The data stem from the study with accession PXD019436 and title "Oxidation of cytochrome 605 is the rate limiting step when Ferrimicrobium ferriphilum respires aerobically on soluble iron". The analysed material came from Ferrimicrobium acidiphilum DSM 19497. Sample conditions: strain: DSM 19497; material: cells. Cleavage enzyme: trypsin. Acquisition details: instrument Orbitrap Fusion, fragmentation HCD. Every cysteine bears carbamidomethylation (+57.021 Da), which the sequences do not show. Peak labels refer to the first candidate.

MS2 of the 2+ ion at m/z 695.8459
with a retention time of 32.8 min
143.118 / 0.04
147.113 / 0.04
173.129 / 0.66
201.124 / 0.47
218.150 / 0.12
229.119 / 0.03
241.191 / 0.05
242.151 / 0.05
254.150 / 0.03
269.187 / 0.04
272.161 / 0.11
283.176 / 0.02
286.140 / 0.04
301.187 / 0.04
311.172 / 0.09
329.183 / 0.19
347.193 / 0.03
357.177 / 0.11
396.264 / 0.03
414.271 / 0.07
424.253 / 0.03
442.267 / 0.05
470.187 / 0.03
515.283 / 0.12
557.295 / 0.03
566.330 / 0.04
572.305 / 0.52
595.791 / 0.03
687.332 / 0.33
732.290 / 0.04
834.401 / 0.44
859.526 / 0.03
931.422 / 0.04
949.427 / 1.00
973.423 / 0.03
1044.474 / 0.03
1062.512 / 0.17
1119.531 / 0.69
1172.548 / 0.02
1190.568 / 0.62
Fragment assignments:
147.113	y1+
218.150	y2+
347.193	y3+
515.283	y5+
572.305	y6+
687.332	y7+
834.401	y8+
949.427	y9+
1062.512	y10+
1119.531	y11+
1190.568	y12+
595.791	y12++
201.124	b2+
272.161	b3+
329.183	b4+
442.267	b5+
557.295	b6+
931.422	y9-H2O+
254.150	b3-H2O+
311.172	b4-H2O+
424.253	b5-H2O+
173.129	a2+
301.187	a4+
414.271	a5+
229.119	internal-LN[+0.9840]
242.151	internal-LAG
286.140	internal-GLN[+0.9840]
357.177	internal-AGLN[+0.9840]
Possible sequences:
#1 SLAGLN[+0.9840]FDGPAQ[+0.9840]AK (0.99)
Mods: deamidation on N6 and deamidation on Q12; Elemental formula: C61H95N15O22; Matched intensity: 94%; Backbone bonds with an ion: 11 of 13; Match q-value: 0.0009; Taxon: Ferrimicrobium acidiphilum; Precursor neutral mass: 1389.677 Da; Order taken from the database: S1-L2, P10-A11